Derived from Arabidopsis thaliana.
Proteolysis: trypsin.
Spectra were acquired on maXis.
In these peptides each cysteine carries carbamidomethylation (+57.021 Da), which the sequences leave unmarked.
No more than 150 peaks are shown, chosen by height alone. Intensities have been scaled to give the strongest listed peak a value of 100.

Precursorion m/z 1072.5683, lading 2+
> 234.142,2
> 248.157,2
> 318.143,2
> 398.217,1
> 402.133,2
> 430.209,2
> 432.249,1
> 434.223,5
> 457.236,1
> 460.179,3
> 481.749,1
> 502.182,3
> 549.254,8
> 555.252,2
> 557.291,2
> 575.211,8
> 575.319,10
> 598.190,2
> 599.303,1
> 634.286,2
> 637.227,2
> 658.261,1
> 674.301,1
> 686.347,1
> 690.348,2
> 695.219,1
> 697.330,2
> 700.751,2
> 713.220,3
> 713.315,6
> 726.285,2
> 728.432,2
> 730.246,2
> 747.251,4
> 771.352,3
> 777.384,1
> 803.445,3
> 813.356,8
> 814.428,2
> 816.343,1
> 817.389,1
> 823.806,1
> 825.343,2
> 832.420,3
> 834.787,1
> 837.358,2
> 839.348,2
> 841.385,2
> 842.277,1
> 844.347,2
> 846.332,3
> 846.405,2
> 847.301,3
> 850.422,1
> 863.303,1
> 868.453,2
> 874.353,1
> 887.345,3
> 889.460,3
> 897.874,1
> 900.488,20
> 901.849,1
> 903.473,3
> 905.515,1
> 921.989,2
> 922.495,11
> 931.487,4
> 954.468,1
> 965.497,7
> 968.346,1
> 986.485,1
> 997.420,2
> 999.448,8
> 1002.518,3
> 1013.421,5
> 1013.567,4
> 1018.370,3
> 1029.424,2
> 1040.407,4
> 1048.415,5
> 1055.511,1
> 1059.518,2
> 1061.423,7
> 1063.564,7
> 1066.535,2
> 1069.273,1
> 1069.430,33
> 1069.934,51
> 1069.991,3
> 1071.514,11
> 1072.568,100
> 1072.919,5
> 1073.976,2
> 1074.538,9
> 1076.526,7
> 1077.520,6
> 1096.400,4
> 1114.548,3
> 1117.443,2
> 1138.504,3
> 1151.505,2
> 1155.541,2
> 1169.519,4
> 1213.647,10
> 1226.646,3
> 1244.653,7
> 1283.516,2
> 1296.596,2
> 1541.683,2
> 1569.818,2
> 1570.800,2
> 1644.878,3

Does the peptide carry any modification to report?
The answer is no.

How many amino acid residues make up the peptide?
The peptide has 20 residues.

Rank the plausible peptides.
LTSPTGFQVAELPLDPMISK
How sure: 0.99

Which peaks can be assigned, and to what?
234.142: y2 | 575.319: y5 | 690.348: y6 | 803.445: y7 | 900.488: y8 | 1013.567: y9 | 1213.647: y11 | 1644.878: y15 | 921.989: y17^2 | 965.497: y18^2 | 557.291: b6 | 832.420: b8 | 931.487: b9 | 1002.518: b10 | 1244.653: b12 | 1569.818: b15 | 1570.800: y14-NH3 | 814.428: y15-NH3^2 | 686.347: b7-H2O | 1114.548: b11-NH3 | 1226.646: b12-H2O | 1063.564: precursor-H2O^2 | 1072.568: precursor^2

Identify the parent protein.
Probable pre-mRNA-splicing factor ATP-dependent RNA helicase DEAH9 (At4g18465, F4JRJ6), residues 475 to 494.

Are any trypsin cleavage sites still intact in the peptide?
No site was missed.